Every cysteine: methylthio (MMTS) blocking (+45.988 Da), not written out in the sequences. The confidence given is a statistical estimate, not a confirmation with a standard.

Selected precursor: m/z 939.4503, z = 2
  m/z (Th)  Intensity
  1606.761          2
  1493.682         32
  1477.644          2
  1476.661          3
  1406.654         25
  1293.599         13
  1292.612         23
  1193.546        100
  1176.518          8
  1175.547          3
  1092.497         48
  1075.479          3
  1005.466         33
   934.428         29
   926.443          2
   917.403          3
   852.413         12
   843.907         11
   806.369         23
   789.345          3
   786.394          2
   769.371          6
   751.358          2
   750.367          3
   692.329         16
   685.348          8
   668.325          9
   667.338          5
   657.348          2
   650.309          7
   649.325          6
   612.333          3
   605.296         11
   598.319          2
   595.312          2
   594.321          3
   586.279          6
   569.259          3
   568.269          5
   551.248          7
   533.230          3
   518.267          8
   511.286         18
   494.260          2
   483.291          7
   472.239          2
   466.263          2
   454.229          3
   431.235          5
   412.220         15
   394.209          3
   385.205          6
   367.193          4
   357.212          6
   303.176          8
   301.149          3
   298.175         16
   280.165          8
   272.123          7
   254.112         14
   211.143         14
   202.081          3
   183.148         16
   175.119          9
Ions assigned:
  175.12 y1 +R
  303.18 y2 +Q
  431.24 y3 +Q
  518.27 y4 +S
  605.30 y5 +S
  692.33 y6 +S
  806.37 y7 +N
  934.43 y8 +Q
  1005.47 y9 +A
  1092.50 y10 +S
  1193.55 y11 +T
  1292.61 y12 +V
  1406.65 y13 +N
  1493.68 y14 +S
  1606.76 y15 +L
  852.41 y16^2 +P
  272.12 b3 +SSP
  385.21 b4 +L
  472.24 b5 +S
  586.28 b6 +N
  685.35 b7 +V
  786.39 b8 +T
  789.35 y7-17
  917.40 y8-17
  1075.48 y10-17
  1175.55 y11-18
  1176.52 y11-17
  1476.66 y14-17
  843.91 y16-17^2
  254.11 b3-18
  367.19 b4-18
  454.23 b5-18
  568.27 b6-18
  569.26 b6-17
  667.34 b7-18
  668.33 b7-17
  769.37 b8-17
  926.44 b10-18
  357.21 a4
  657.35 a7
  183.15 internal PL-28
  202.08 internal SN
  211.14 internal PL
  280.17 internal SPL-18
  298.18 internal SPL
  301.15 internal SNV
  412.22 internal PLSN
  511.29 internal PLSNV
  612.33 internal PLSNVT
Peptide call: SSPLSNVTSAQNSSSQQR, 0.99
Modified residues: none
Chemical formula: C73H124N26O32
Calculated mass: 1876.8875 Da
Precursor error: -0.8 ppm
Bonds covered: 16 of 17
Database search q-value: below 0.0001
Observed mass: 1876.886 Da
Order not shown by the fragments: none

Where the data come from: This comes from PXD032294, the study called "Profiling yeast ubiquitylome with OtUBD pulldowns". Species of origin: Saccharomyces cerevisiae. Proteins were proteolysed with trypsin. Acquisition was done on Q Exactive.